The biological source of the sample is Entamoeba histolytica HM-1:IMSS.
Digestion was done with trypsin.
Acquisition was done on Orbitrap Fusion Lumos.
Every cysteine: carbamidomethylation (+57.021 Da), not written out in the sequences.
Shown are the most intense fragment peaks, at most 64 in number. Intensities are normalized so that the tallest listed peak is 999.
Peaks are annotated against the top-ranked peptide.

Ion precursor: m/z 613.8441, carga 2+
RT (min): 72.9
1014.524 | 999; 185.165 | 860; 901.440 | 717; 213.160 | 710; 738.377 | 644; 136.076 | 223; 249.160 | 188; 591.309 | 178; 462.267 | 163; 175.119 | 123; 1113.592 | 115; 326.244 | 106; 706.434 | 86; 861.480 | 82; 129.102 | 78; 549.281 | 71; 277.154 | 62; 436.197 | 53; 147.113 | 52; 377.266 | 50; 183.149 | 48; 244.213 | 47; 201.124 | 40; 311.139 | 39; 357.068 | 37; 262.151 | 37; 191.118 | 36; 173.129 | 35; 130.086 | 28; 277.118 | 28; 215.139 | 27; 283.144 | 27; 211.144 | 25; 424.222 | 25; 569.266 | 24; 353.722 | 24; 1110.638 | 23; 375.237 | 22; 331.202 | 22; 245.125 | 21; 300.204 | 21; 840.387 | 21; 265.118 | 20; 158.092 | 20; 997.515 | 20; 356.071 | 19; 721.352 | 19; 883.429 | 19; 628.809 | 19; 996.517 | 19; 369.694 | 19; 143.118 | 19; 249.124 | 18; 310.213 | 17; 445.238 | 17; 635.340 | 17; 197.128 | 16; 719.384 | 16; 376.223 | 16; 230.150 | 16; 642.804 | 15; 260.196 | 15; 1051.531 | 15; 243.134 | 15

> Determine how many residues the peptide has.
10 residues long.

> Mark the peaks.
175.12  y1
262.15  y2
375.24  y3
462.27  y4
591.31  y5
738.38  y6
369.69  y6^2+
901.44  y7
1014.52  y8
1113.59  y9
213.16  b2
326.24  b3
158.09  y1-17
245.13  y2-17
445.24  y4-17
721.35  y6-17
883.43  y7-18
996.52  y8-18
185.17  a2
173.13  internal-SL-28
201.12  internal-SL
249.12  internal-FE-28
249.16  internal-LY-28
277.12  internal-FE
277.15  internal-LY
283.14  internal-YF-28
311.14  internal-YF
376.22  internal-VLY
424.22  internal-LYF
136.08  immonium Y
997.52  y8-18 13C

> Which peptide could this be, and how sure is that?
IVLYFESLSR (99%)

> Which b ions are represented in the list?
b2 and b3.

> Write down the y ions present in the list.
y1, y2, y3, y4, y5, y6, y7, y8 and y9.

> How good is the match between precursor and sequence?
m/z calculated: 613.8426. Resulting error: +2.4 ppm.

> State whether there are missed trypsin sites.
Zero.